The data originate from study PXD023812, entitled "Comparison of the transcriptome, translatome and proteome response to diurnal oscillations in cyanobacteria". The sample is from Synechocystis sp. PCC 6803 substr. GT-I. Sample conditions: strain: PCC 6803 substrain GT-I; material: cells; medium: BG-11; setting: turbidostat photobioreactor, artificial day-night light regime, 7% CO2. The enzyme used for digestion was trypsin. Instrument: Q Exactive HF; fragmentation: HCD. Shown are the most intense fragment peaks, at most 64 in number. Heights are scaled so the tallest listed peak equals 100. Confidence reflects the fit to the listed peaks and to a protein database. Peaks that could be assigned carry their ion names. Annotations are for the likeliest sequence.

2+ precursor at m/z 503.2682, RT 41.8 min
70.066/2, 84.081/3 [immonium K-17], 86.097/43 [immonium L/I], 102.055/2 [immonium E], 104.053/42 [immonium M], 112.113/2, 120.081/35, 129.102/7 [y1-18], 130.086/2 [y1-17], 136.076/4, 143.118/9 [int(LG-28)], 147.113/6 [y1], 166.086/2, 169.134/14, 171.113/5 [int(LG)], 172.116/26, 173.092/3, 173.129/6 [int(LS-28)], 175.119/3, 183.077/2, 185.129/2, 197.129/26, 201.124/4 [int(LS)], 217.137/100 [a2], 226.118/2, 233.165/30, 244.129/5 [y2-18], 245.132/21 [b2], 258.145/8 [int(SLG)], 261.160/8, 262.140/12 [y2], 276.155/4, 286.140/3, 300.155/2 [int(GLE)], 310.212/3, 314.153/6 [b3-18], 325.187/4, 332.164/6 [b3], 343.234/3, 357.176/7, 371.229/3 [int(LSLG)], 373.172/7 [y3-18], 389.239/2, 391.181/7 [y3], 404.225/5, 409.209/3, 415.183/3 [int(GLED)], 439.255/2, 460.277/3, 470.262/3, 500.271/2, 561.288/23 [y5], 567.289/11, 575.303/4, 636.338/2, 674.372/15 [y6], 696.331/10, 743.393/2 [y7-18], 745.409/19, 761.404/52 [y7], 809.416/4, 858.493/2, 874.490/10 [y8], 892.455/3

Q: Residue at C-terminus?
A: K, lysine.

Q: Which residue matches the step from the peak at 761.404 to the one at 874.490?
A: The spacing of 113.086 matches leucine or isoleucine (L/I), whose residue mass is 113.084.

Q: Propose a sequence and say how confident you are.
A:
- MLSLGLEDK - 99%
Probable co-eluting peptide: FLAVDAIEK (2+), giving b2 261.160, y2 276.155, y3 389.239, y4 460.277, y5 575.303, y7 745.409, y8 858.493